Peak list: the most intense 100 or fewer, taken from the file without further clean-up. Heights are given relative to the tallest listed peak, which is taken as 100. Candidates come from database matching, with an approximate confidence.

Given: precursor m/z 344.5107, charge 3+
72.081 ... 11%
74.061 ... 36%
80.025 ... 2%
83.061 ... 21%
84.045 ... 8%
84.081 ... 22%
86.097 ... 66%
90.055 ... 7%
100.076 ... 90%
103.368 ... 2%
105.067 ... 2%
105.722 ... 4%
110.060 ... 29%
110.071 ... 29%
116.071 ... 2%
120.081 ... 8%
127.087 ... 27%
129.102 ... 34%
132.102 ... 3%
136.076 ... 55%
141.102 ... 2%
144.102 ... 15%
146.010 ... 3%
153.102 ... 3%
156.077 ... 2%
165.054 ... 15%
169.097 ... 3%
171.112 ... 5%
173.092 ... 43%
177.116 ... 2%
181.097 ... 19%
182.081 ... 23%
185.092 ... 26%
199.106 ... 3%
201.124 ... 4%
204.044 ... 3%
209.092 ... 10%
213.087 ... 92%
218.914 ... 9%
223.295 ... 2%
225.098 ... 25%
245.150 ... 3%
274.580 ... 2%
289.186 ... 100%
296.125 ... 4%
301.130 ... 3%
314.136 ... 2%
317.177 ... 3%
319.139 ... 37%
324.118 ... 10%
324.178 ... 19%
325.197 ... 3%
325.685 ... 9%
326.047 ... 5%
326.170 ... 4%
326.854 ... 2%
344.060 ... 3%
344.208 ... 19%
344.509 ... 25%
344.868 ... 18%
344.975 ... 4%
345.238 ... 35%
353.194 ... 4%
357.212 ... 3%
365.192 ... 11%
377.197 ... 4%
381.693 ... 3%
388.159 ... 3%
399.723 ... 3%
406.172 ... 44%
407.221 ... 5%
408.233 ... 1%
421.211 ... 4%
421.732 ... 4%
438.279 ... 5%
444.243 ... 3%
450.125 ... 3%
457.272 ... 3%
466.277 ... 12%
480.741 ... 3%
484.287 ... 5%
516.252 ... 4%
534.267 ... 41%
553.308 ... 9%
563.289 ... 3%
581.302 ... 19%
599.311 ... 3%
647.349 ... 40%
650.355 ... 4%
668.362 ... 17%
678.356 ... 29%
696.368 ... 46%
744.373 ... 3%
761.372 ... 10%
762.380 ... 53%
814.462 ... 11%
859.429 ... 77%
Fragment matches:
m/z 182.08: y1
m/z 319.14: y2
m/z 406.17: y3
m/z 534.27: y4
m/z 647.35: y5
m/z 324.18: y5^2
m/z 762.38: y6
m/z 381.69: y6^2
m/z 859.43: y7
m/z 480.74: y8^2
m/z 173.09: b2
m/z 301.13: y2-H2O
m/z 388.16: y3-H2O
m/z 516.25: y4-H2O
m/z 744.37: y6-H2O
m/z 421.21: y7-H2O^2
m/z 344.51: precursor^3
m/z 171.11: internal TP-CO
m/z 181.10: internal TP-H2O
m/z 185.09: internal PD-CO
m/z 199.11: internal TP
m/z 213.09: internal PD
m/z 225.10: internal SH
m/z 296.13: internal TPD-H2O
m/z 314.14: internal TPD
m/z 326.17: internal PDI
m/z 353.19: internal KSH
m/z 357.21: internal DIK
m/z 444.24: internal DIKS
m/z 466.28: internal IKSH
m/z 678.36: internal PDIKSH
m/z 74.06: Imm-T
m/z 84.08: Imm-K-NH3
m/z 86.10: Imm-L/I
m/z 110.07: Imm-H
m/z 136.08: Imm-Y
Candidate peptides: {"ATPDIKSHY": 0.99}
Modifications: none | Monoisotopic mass: 1030.5084 Da | Matched intensity: 55% | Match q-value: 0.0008 | Protein: Calcium and integrin-binding protein 1 (CIB1, Q99828) | Protein's organism: Homo sapiens | Residues whose order the peaks leave open: none

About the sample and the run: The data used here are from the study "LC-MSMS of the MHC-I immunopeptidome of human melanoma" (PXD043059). The sample material stems from Homo sapiens. Conditions of this sample: extract: MHC class I immunoprecipitated peptides. The spectra come from peptides that were not subjected to protease digestion. Instrument used: orbitrap.